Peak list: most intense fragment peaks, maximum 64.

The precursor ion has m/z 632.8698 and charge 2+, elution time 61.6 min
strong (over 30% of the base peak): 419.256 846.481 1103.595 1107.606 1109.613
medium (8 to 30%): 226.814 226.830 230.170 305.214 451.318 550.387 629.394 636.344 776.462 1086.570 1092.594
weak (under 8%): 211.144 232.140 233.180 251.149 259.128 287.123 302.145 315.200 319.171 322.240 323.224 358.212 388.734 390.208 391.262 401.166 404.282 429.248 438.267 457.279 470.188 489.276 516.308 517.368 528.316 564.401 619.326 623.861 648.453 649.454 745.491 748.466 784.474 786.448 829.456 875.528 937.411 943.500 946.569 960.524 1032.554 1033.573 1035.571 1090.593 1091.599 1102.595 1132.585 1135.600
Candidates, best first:
#1 [TMTpro]-NPLFVASGR (confidence 99%)
Calculated monoisotopic mass: 1263.7260 Da | Cleavages seen: 7 of 8 | Source protein: Adenylate cyclase, putative (cyaB, Q6MRJ8) | Neutral mass: 1263.725 Da | Residues the ladder does not order: G8-R9
Ion assignments: y2 232.14 | y3-17 302.15 | cleaved tag 305.21 | y3 319.17 | PLF internal 358.21 | y4 390.21 | a1 391.26 | b1 419.26 | PLFV internal 457.28 | y5 489.28 | b2 516.31 | PLFVA internal 528.32 | p-18^2 623.86 | b3 629.39 | y6 636.34 | a4 748.47 | b4 776.46 | y8-17 829.46 | y8 846.48 | b5 875.53 | b6 946.57

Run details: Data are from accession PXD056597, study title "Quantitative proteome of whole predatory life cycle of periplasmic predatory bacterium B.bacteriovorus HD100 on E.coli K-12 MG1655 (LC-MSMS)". The analysed material came from Bdellovibrio bacteriovorus HD100. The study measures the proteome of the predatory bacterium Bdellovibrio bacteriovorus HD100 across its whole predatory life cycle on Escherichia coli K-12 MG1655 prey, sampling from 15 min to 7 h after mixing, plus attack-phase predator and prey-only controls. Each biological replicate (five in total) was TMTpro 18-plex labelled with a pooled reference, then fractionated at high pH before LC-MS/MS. Sample conditions: strain: HD100 and K-12 MG1655; material: cell pellet; genotype: wild type; medium: Ca/HEPES buffer. Digestion: trypsin. Measurements were performed with Orbitrap Fusion Lumos as the instrument.